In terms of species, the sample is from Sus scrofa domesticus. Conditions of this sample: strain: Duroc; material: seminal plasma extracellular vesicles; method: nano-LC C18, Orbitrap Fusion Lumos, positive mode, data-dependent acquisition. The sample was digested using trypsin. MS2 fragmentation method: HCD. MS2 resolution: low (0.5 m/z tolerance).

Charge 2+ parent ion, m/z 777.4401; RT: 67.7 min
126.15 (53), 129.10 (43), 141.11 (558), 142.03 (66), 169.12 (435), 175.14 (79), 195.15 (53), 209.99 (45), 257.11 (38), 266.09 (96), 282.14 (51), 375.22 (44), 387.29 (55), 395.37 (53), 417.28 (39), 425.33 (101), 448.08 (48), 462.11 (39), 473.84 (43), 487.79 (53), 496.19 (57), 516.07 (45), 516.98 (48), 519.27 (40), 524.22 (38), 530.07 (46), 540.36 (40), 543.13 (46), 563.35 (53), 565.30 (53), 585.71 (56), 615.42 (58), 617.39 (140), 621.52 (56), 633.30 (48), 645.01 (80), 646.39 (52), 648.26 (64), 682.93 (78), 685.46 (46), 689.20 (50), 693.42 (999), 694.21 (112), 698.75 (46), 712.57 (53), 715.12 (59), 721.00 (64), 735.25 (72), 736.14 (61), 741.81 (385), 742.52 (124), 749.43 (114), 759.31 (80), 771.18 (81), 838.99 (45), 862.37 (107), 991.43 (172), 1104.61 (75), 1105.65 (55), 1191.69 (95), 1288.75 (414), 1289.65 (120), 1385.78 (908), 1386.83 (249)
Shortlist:
  APPPSIELTNFLVR (0.99)
Modifications: none
Formula: C72H116N18O20
Monoisotopic mass: 1552.8613 Da
Share of listed intensity explained: 67%
Backbone bonds with an ion: 11 of 13
Neutral mass: 1552.866 Da
Specificity: one end was not made by the enzyme
Ion assignments: 175.14: y1 +R, 387.29: y3 +LV, 648.26: y5 +NF, 749.43: y6 +T, 862.37: y7 +L, 991.43: y8 +E, 1104.61: y9 +I, 1191.69: y10 +S, 1288.75: y11 +P, 645.01: y11(2+), 1385.78: y12 +P, 693.42: y12(2+), 741.81: y13(2+) +P, 169.12: b2 +AP, 266.09: b3 +P, 563.35: b6 +PSI, 257.11: y2-NH3, 141.11: a2, 1105.65: y9 isotope, 1289.65: y11 isotope, 1386.83: y12 isotope